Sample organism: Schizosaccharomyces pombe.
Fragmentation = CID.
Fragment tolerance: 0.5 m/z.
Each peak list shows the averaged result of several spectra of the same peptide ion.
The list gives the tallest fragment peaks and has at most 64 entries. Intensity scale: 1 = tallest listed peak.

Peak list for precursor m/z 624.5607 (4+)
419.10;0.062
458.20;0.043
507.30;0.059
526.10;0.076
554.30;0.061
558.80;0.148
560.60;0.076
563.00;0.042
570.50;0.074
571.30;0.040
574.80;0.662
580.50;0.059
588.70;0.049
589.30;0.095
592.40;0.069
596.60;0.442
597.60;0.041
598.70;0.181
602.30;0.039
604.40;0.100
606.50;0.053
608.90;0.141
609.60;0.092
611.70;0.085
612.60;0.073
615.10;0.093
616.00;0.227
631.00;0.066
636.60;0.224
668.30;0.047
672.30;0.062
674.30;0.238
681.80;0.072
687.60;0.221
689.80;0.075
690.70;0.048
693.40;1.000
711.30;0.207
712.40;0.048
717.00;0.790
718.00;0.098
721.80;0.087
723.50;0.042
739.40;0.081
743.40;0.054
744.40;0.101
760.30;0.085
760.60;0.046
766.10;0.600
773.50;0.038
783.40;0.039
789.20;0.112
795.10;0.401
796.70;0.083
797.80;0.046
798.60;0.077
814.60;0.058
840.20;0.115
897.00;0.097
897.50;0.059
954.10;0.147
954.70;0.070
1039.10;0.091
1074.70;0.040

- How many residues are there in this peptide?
  The peptide is 23 residues long.

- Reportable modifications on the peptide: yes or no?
  Yes: oxidation on M3.

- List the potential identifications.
  ISM(ox)AGLNNSNVEHVAQAFNHAVR (confidence 0.99)

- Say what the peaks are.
  419.10	b_4
458.20	b_5-H2O
589.30	b_6
596.60	y_5
597.60	y_5 13C
636.60	y_17³⁺
674.30	y_18³⁺
693.40	y_19³⁺
717.00	y_20³⁺
739.40	y_13²⁺
743.40	y_6
766.10	y_21³⁺
795.10	y_22³⁺
796.70	y_14²⁺
814.60	y_7
840.20	y_15²⁺
897.00	y_16²⁺
954.10	y_17²⁺
1039.10	y_19²⁺
1074.70	y_20²⁺

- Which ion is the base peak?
  The ion at m/z 693.40 is y_19³⁺, corresponding to the last 19 residues (GLNNSNVEHVAQAFNHAVR), charge 3+.

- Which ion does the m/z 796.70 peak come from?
  For m/z 796.70, the assignment is y_14²⁺: the last 14 residues (NVEHVAQAFNHAVR), charge 2+.

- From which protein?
  Aspartate aminotransferase, cytoplasmic (aat2, O42652), residues 384 to 406.

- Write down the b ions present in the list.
  b4 and b6.